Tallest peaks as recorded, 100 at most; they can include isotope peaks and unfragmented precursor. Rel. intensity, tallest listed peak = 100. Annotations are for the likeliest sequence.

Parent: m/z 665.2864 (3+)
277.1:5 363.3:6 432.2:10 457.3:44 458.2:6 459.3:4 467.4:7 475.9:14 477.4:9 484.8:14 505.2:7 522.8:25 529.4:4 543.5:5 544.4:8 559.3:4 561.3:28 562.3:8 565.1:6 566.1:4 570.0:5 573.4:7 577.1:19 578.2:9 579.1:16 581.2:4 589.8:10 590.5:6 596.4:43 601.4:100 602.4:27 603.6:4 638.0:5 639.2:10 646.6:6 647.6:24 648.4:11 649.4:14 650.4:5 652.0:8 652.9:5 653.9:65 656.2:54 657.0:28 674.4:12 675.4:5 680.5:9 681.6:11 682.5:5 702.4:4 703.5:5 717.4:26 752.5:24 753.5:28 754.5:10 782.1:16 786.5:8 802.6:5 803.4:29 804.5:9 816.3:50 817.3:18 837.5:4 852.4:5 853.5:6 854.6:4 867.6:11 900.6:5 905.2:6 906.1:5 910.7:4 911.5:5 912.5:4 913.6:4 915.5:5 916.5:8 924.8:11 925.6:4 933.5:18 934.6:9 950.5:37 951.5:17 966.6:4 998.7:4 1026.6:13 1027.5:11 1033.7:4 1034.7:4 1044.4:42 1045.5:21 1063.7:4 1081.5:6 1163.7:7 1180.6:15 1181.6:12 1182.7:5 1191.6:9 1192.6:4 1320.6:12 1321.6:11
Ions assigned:
- y4, 432.2
- y5 +E, 561.3
- y6 +L, 674.4
- y7 +E, 803.4
- y8 +F, 950.5
- y8^2+, 475.9
- y9 +M, 1081.5
- y10^2+ +P, 589.8
- b8, 816.3
- b9^2+ +P, 457.3
- b10 +M, 1044.4
- b10^2+, 522.8
- b11 +F, 1191.6
- b11^2+, 596.4
- b12 +E, 1320.6
- b13^2+ +L, 717.4
- b14^2+ +E, 782.1
- b16^2+ +NG, 867.6
- y5 isotope, 562.3
- y6 isotope, 675.4
- y7 isotope, 804.5
- b8 isotope, 817.3
- y8 isotope, 951.5
- b10 isotope, 1045.5
- b11 isotope, 1192.6
- b12 isotope, 1321.6
Assignment: SPASDDENPMFELENGNK (99%)
PTMs: none | Elemental formula: C82H124N22O34S | Theoretical neutral mass: 1992.8371 Da | Explained intensity: 39% | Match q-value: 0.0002 | Order not shown by the fragments: S1-N8, N15-G16, N17-K18

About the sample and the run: Species sampled: Clostridioides difficile 630. The sample: strain: 630Δerm; material: cells; extract: cytosolic protein fraction; medium: brain heart infusion (BHI) complex medium; time: late exponential phase; internal standard: 15N-labelled cells grown on 15N-CDCM. The digest was prepared with trypsin. Instrument = LTQ Orbitrap Velos; fragmentation = CID. Fragment tolerance: 0.5 m/z.